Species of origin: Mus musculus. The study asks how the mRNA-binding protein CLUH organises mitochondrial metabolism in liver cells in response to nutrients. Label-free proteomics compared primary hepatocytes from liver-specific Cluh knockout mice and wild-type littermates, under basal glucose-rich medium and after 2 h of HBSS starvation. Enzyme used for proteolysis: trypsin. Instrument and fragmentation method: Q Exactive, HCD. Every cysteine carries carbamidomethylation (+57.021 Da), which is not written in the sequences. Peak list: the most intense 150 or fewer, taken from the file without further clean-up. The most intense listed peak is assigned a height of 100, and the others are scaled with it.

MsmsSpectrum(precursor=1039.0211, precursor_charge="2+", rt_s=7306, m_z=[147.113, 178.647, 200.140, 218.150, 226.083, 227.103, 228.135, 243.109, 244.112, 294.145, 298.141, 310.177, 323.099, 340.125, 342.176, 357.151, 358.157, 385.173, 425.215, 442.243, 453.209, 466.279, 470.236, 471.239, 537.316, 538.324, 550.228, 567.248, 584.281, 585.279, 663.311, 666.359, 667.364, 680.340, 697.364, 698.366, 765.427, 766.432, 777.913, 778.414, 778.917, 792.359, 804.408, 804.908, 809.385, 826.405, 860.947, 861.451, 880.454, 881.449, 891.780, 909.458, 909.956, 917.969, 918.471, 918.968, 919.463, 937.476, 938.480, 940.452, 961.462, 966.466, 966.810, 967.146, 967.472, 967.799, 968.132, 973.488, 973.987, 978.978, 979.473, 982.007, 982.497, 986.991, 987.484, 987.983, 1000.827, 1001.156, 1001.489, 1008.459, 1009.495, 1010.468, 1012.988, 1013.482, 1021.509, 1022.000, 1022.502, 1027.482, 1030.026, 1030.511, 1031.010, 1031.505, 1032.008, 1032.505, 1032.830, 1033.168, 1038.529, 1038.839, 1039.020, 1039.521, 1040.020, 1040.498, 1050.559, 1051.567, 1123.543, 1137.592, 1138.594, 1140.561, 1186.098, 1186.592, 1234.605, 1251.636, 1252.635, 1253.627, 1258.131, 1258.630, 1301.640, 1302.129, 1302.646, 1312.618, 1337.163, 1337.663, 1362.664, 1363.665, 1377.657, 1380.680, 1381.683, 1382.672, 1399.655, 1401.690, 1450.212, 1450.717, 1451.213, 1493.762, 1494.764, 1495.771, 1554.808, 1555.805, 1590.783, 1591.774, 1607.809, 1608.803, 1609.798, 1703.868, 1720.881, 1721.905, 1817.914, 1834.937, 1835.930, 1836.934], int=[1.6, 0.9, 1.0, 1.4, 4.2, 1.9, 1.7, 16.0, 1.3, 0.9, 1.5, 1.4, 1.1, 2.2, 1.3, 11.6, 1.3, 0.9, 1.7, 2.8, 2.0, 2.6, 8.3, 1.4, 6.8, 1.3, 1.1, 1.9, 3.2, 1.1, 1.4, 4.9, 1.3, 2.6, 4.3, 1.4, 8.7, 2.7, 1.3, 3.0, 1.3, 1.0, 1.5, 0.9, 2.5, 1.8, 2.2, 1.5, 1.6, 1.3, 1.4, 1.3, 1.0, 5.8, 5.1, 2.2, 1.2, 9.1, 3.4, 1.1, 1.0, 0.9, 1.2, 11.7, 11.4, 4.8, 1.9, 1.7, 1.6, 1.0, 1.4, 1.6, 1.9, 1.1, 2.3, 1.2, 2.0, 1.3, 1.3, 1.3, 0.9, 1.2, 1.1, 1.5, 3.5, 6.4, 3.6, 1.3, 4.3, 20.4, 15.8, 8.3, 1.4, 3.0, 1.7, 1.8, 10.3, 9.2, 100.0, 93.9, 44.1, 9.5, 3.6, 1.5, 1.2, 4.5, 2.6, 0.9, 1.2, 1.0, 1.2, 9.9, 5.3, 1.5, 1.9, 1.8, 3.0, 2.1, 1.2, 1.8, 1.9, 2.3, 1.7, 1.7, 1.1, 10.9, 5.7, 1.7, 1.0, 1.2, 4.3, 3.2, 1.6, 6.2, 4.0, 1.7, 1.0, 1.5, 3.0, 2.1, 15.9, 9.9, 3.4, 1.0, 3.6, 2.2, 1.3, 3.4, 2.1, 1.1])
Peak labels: precursor 2+ (1039.020) | precursor 2+ M+1 (1039.521) | precursor 2+ M+2 (1040.020) | precursor-NH3 2+ (1030.511) | b_2 (243.109) | y_14 (1607.809) | precursor-NH3 2+ M+1 (1031.010) | b_3 (357.151) | y_12 (1380.680) | y_14 M+1 (1608.803) | y_11 (1251.636) | y_8 (937.476) | y_6 (765.427) | b_4 (470.236) | precursor-NH3 2+ M+2 (1031.505) | y_4 (537.316) | y_13 (1493.762) | y_16 2+ (917.969) | y_12 M+1 (1381.683) | y_11 M+1 (1252.635) | y_16 2+ M+1 (918.471) | y_5 (666.359) | y_10 (1137.592) | precursor-H2O 2+ (1030.026) | b_6 (697.364) | b_2-NH3 (226.083) | y_13 M+1 (1494.764) | y_15 (1720.881) | y_9 (1050.559) | y_8 M+1 (938.480) | y_16 (1834.937) | y_14 M+2 (1609.798) | b_5 (584.281) | y_14-NH3 (1590.783) | a_4 (442.243) | y_6 M+1 (766.432) | b_6-NH3 (680.340) | y_3 (466.279) | y_10 M+1 (1138.594) | b_7-NH3 (809.385) | b_3-NH3 (340.125) | y_15 2+ (860.947) | y_16 2+ M+2 (918.968) | y_16 M+1 (1835.930) | y_14-NH3 M+1 (1591.774) | b_4-NH3 (453.209) | b_5-NH3 (567.248) | b_7 (826.405) | b_12 (1312.618) | y_12-H2O M+1 (1363.665) | y_13 M+2 (1495.771) | y_17-NH3 2+ (973.488) | y_12-H2O (1362.664) | internal NI (228.135) | y_17-NH3 2+ M+1 (973.987) | y_1 (147.113) | y_7 (880.454) | y_17 2+ (982.007) | y_9 M+1 (1051.567) | y_11 M+2 (1253.627) | y_14 2+ (804.408) | y_15 2+ M+1 (861.451) | precursor-NH3 2+ M+3 (1032.008) | y_2 (310.177) | b_6 M+1 (698.366) | b_4 M+1 (471.239) | y_16-NH3 (1817.914) | y_4 M+1 (538.324) | internal NIN (342.176) | b_3 M+1 (358.157) | b_9 (1027.482) | y_16-NH3 2+ (909.458) | b_2 M+1 (244.112) | y_5 M+1 (667.364) | y_16 2+ M+3 (919.463) | y_11-NH3 (1234.605) | b_10-NH3 (1123.543) | y_16 M+2 (1836.934) | b_5 M+1 (585.279) | b_8 (940.452) | y_16-NH3 2+ M+1 (909.956) | y_15-NH3 (1703.868) | internal NI-CO (200.140) | y_14 2+ M+1 (804.908) | b_10 (1140.561)
Rank 1: NQNINLENSLGDVEARYK [99%]
Modified residues: none
Chemical formula: C87H141N27O32
Monoisotopic mass: 2076.0236 Da
Error: +1.9 ppm
Share of listed intensity explained: 78%
Cleavages seen: 17 of 17
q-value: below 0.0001
Protein: Keratin, type I cytoskeletal 18 (Krt18, P05784)
Residues: 308-325
Taxon: Mus musculus
Precursor neutral mass: 2076.028 Da
Residues whose order the peaks leave open: none